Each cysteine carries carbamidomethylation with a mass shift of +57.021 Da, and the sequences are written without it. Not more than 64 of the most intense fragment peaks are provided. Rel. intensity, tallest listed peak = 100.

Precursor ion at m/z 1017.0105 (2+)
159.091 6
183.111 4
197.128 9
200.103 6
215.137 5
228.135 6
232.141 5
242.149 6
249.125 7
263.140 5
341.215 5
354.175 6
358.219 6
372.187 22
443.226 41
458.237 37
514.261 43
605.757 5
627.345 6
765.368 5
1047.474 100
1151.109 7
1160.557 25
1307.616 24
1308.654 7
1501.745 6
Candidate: AAGLWNLFIPFETDPEGR
Confidence: 90%
Formula: C95H137N23O27
Theoretical neutral mass: 2032.0054 Da
Precursor mass error: +0.5 ppm
Explained intensity: 53%
Cleavages seen: 6 of 17
From protein: Acyl-CoA dehydrogenase family member 10 (NEMVEDRAFT_v1g102677, A7S305)
Measured neutral mass: 2032.006 Da
Order taken from the database: A1-G3, L4-L7, P10-D14, P15-E16, G17-R18
Assignments: 1047.474 y9, 458.237 y4, 1160.557 y10, 1307.616 y11, 200.103 b3, 228.135 int(NL), 159.091 immonium W, 242.149 int(AGL), 232.141 y2

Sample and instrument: Organism: Nematostella vectensis. Protease for the digest: trypsin. The mass spectrometer used for acquisition was Q Exactive. Note that fragments of known charge are reported as if singly charged.